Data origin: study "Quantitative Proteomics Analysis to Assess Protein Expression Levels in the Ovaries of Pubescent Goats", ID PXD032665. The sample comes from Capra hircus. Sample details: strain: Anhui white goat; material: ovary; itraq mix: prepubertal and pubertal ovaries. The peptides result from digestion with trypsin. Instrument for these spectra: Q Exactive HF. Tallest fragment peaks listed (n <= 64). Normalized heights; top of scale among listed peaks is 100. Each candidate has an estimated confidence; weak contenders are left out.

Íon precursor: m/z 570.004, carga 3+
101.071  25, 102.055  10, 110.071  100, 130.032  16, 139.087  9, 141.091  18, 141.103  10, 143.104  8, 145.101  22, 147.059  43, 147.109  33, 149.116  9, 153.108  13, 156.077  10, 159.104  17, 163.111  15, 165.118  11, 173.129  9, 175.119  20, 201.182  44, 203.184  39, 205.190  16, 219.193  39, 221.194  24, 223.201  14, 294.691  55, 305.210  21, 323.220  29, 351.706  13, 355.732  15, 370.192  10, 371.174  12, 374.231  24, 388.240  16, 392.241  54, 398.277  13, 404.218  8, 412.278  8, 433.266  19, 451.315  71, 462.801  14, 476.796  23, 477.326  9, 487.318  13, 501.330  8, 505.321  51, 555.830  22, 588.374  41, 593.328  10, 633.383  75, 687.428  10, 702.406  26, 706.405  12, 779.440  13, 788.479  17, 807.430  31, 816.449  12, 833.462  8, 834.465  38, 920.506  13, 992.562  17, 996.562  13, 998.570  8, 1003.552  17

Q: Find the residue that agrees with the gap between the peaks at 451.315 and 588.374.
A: The spacing of 137.059 matches histidine (H), whose residue mass is 137.059.

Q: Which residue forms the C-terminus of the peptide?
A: Lysine, symbol K.

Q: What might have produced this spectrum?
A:
  [iTRAQ8plex]-SIQC[Propionamide]LTVHK[iTRAQ8plex] [highly likely]

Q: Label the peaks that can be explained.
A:
imm Q: 101.07
imm H: 110.07
y_2 2+: 294.69
intact tag: 305.21
b_1: 392.24
y_1: 451.32
a_2: 477.33
b_2-H2O: 487.32
b_2: 505.32
y_2: 588.37
y_7-H2O 2+: 593.33
b_3: 633.38
y_4: 788.48
b_4: 807.43
b_5: 920.51
b_6-H2O: 1003.55

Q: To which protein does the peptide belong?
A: WD repeat-containing protein 1 (WDR1, A0A452G069), residues 322 to 330 (not unique: other genes encoding it, 1).

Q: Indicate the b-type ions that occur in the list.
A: b1, b2, b3, b4 and b5.

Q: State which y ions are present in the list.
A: y1, y2 and y4.

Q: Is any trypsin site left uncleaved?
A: No, none.